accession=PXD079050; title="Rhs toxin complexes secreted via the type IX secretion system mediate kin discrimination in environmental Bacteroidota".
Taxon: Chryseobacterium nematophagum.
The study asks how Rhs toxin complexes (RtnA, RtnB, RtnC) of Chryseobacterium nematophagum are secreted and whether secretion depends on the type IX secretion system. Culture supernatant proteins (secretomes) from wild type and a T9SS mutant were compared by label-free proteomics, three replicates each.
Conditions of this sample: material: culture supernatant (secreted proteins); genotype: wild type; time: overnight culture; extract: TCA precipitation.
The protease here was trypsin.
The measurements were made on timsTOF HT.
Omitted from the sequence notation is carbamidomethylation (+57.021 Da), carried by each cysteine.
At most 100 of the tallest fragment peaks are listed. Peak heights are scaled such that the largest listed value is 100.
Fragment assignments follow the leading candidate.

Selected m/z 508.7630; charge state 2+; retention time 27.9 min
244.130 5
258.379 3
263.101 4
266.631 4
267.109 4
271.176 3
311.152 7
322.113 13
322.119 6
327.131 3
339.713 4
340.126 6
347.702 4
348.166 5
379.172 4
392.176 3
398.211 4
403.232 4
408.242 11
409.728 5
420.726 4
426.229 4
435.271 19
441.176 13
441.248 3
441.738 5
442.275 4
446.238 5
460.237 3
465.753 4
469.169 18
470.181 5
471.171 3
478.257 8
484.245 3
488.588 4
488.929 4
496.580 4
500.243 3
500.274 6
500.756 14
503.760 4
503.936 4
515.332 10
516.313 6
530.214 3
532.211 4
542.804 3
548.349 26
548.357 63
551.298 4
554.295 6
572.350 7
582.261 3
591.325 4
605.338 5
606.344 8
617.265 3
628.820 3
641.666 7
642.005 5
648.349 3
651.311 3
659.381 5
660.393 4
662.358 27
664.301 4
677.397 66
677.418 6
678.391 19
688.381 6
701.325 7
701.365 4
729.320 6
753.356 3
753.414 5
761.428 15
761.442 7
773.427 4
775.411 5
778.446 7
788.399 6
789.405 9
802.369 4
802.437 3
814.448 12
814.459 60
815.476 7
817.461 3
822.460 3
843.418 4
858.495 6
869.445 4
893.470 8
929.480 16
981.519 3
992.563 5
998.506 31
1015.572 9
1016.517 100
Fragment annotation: y5 = 677.397; y6 +H = 814.459; y7 +D = 929.480; b3 +SDH = 340.126; y5-H2O = 659.381; b3-H2O = 322.113; b5-H2O = 582.261; prec-NH3(2+) = 500.243; prec = 1016.517
Sequence: SDHIFIER, probability 0.80
Precursor neutral mass: 1015.511 Da